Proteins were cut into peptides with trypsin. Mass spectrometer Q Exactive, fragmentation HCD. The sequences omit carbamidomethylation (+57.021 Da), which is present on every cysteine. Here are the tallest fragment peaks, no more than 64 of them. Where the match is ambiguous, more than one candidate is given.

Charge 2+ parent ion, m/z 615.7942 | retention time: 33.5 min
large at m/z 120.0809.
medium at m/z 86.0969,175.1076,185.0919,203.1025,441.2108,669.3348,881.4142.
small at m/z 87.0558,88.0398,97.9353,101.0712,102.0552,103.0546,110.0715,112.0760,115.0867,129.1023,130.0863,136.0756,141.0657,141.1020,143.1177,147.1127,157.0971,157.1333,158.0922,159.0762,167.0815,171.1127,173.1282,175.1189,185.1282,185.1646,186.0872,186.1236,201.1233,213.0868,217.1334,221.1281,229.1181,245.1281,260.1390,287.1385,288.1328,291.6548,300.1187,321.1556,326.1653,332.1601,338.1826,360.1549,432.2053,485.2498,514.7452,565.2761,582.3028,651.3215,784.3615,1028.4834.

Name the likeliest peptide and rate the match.
TTFPDSPFYR
Estimated confidence: 99%

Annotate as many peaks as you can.
- imm D, 88.04
- imm F, 120.08
- imm Y, 136.08
- y1-17, 158.09
- a2, 175.11
- y1, 175.12
- b2-18, 185.09
- b2, 203.10
- int. PD, 213.09
- int. FP-28, 217.13
- int. FP, 245.13
- int. PDS, 300.12
- y2-17, 321.16
- y5-18^2, 326.17
- b3-18, 332.16
- y2, 338.18
- int. FPD, 360.15
- y7-18^2, 432.21
- y7^2, 441.21
- y3, 485.25
- y8^2, 514.75
- y4, 582.30
- y5-18, 651.32
- y5, 669.33
- y6, 784.36
- y7, 881.41
- y8, 1028.48

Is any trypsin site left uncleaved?
It has none.